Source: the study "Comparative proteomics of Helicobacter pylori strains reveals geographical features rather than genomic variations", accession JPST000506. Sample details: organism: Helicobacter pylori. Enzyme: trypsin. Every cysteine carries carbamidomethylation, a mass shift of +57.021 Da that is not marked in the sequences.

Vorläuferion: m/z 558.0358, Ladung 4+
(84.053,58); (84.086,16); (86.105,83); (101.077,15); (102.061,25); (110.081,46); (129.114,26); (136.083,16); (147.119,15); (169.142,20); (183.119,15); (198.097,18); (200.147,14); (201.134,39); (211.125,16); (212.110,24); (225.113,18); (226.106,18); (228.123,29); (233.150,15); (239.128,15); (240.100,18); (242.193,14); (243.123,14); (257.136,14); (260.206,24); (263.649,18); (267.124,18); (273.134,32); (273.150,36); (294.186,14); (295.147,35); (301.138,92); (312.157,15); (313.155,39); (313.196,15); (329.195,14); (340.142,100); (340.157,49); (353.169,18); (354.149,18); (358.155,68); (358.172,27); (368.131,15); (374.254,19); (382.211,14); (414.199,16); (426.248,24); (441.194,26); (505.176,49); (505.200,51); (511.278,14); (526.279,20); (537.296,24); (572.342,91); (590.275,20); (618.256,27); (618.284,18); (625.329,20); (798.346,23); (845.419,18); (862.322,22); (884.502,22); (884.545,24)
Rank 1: HYGM(+15.99)LEDIQQNPSKPTNLK
Reliability: fair
Other candidates: HYGM(+15.99)LEDIQQNPSKPTNIK (speculative)
Mass alone cannot separate the I and L versions.
Assigned peaks (top candidate): 340.142 -> b3-H2O, 301.138 -> b2, 572.342 -> y5, 358.155 -> b3, 505.200 -> internal-M(+15.99)LED, 505.176 -> b4, 313.155 -> internal-PTN, 295.147 -> internal-PTN-H2O, 273.134 -> a2, 441.194 -> b4-CH4SO, 260.206 -> y2, 798.346 -> b7-CH4SO, 862.322 -> b7, 884.502 -> y8, 590.275 -> a5, 625.329 -> internal-PSKPTN, 374.254 -> y3, 618.284 -> b5, 368.131 -> internal-YGM(+15.99), 147.119 -> y1, 313.196 -> internal-PSK, 242.193 -> y2-H2O